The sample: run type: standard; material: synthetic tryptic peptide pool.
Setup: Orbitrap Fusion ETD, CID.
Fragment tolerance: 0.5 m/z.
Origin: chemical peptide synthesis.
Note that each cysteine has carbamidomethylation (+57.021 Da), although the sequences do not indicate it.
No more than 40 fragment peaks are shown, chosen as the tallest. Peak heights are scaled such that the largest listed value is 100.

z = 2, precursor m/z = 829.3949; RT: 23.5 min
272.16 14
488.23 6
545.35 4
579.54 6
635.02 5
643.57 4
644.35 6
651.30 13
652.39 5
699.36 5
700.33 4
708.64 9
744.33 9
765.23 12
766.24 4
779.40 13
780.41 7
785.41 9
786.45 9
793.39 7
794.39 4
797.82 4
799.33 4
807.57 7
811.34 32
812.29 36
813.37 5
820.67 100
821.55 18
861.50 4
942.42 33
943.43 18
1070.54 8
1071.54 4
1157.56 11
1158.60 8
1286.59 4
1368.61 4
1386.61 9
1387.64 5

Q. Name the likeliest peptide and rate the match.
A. {"ELEESKYQYSEPR": 0.99}

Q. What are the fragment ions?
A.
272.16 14 y(2)
488.23 6 y(4)
545.35 4 unknown
579.54 6 y(9)++
635.02 5 unknown
643.57 4 unknown
644.35 6 unknown
651.30 13 y(5)
652.39 5 y(5) isotope
699.36 5 b(6)-NH3
700.33 4 unknown
708.64 9 y(11)++
744.33 9 unknown
765.23 12 y(12)++
766.24 4 unknown
779.40 13 y(6)
780.41 7 y(6) isotope
785.41 9 unknown
786.45 9 unknown
793.39 7 unknown
794.39 4 unknown
797.82 4 unknown
799.33 4 unknown
807.57 7 unknown
811.34 32 unknown
812.29 36 unknown
813.37 5 unknown
820.67 100 prec-H2O++
821.55 18 unknown
861.50 4 b(7)-H2O
942.42 33 y(7)
943.43 18 y(7) isotope
1070.54 8 y(8)
1071.54 4 y(8) isotope
1157.56 11 y(9)
1158.60 8 y(9) isotope
1286.59 4 y(10)
1368.61 4 b(11)-H2O
1386.61 9 b(11)
1387.64 5 b(11) isotope

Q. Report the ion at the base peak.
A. The peak at m/z 820.67 belongs to prec-H2O++, i.e. the whole peptide after loss of water.